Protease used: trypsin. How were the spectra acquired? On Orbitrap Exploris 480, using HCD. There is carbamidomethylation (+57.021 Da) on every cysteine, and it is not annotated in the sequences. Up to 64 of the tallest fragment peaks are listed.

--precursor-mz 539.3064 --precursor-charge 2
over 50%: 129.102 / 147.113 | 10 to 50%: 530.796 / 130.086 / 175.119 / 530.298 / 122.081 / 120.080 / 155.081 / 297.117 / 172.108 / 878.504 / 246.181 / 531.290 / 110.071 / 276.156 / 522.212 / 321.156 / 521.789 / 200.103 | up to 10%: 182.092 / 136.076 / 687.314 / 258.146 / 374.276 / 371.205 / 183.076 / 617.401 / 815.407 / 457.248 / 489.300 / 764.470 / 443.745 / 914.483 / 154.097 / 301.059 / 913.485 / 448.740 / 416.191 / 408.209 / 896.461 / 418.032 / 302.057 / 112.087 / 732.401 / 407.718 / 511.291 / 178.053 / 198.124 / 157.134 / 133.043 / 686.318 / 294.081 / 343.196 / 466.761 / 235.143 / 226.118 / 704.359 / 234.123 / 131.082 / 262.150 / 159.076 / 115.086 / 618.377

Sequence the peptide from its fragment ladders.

The precursor has m/z 539.3064 and charge 2+, which gives a neutral mass of 1076.598 Da.

y-ion series, C-terminus onward, starting at 19.018 (water plus a proton):
y1 147.113: +128.095 = K
y2 246.181: +99.068 = V
y3 374.276: +128.095 = K
y4 489.300: +115.024 = D
y5 617.401: +128.101 = K
y6 764.470: +147.069 = F
y7 878.504: +114.034 = N
Step from the final y ion to the whole peptide (MH+): 199.10 = a gap that fits A + Q (order open)

These steps get as far as {199.10}NFKDKVK, leaving the gaps open.

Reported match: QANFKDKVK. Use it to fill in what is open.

199.10: QA, 199.096 by calculation
Whole peptide: calculated 1076.598 Da, measured 1076.598.

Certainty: confident
Peak labels: 147.113 y1, 246.181 y2, 374.276 y3, 489.300 y4, 617.401 y5, 764.470 y6, 878.504 y7, 200.103 b2, 129.102 y1-H2O, 130.086 y1-NH3, 466.761 y8-NH3++, 182.092 b2-H2O, 183.076 b2-NH3, 297.117 b3-NH3, 686.318 b6-H2O, 687.314 b6-NH3, 815.407 b7-NH3, 407.718 b7-H2O++, 408.209 b7-NH3++, 913.485 b8-H2O, 914.483 b8-NH3, 457.248 b8-H2O++, 172.108 a2, 530.298 precursor-H2O++, 530.796 precursor-NH3++, 343.196 internal-DKV, 120.080 Imm-F